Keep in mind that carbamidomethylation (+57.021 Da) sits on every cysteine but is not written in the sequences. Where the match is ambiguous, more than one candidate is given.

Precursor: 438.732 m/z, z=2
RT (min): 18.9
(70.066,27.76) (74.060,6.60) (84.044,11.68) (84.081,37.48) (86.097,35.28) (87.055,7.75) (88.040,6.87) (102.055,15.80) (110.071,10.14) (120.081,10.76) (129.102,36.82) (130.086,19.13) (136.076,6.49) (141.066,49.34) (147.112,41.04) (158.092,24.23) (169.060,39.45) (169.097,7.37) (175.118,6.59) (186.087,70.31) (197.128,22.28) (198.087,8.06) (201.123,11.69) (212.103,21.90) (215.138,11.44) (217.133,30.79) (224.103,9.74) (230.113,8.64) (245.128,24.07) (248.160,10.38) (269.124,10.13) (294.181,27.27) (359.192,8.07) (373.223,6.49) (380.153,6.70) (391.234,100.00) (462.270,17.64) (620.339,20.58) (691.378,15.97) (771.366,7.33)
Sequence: ANAGTAPFK
P(correct): 0.99
Formula: C39H61N11O12 | Theoretical neutral mass: 875.4501 Da | Intensity explained: 71% | Backbone bonds with an ion: 6 of 8 | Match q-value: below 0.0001 | Precursor neutral mass: 875.449 Da | Order not shown by the fragments: A1-N2, G4-T5
Fragment ions:
- P immonium, 70.07
- T immonium, 74.06
- K-NH3 immonium, 84.08
- N immonium, 87.06
- F immonium, 120.08
- y1-H2O+, 129.10
- y1-NH3+, 130.09
- y1+, 147.11
- a2+, 158.09
- b2-NH3+, 169.06
- int(AP), 169.10
- b2+, 186.09
- int(AGT-H2O), 212.10
- int(PF-CO), 217.13
- int(AGT), 230.11
- int(PF), 245.13
- y2+, 294.18
- y3-H2O+, 373.22
- y3+, 391.23
- y4+, 462.27
- y6+, 620.34
- y7+, 691.38

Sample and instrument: The specimen is from Schistosoma mansoni. The study maps the proteins of the esophagus and gut of adult Schistosoma mansoni to find vaccine candidates targeted by protective immunity. Dissected esophageal fragments and male heads were compared by shotgun proteomics with the posterior third of the male body, used as a reference proteome for relative quantification. Conditions of this sample: material: male head; time: adult, 45 days after mouse infection; sex: male. Peptides were produced with trypsin as the protease.